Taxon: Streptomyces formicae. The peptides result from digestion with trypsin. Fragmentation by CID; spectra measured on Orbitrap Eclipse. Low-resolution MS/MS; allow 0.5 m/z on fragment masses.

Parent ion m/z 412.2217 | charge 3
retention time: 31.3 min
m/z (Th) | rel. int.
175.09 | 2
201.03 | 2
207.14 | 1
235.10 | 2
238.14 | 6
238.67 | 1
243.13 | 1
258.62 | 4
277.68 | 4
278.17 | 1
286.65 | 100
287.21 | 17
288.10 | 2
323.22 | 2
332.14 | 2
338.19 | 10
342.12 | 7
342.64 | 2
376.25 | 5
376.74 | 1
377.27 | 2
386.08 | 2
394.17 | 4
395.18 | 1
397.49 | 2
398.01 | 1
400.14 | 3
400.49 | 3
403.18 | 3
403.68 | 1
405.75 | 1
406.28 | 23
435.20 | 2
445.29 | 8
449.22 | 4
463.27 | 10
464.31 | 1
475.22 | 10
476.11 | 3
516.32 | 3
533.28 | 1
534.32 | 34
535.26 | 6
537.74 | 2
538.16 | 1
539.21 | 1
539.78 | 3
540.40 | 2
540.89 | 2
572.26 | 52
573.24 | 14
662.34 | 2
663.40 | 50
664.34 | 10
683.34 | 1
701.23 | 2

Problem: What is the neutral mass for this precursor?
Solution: Taking the proton mass 1.00728 off the m/z and then multiplying by 3 gives 1233.643 Da.

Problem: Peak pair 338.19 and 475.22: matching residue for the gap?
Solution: The gap amounts to 137.03; the matching residue is histidine (H) at residue mass 137.06.

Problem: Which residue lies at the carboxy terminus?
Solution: Residue: arginine (R).

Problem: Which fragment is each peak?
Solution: 286.65 y4++; 572.26 y4; 663.40 b4; 534.32 b3; 406.28 precursor-H2O+++; 573.24 y4 isotope; 475.22 y3; 664.34 b4 isotope; 338.19 y2; 463.27 b2; 445.29 b2-H2O; 342.12 y5-H2O++; 535.26 b3 isotope; 238.14 y3++; 376.25 b1; 449.22 b6++; 516.32 b3-H2O; 476.11 y3 isotope; 464.31 b2 isotope

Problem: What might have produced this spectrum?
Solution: [+304.2071]-ASAEPHYR
Confidence in the match: 99%

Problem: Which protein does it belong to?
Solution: Ferritin-like domain-containing protein (KY5_5275, A0A291QFQ9), residues 55 to 62.

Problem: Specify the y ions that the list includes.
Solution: y2, y3 and y4.

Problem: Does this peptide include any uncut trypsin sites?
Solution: No, none.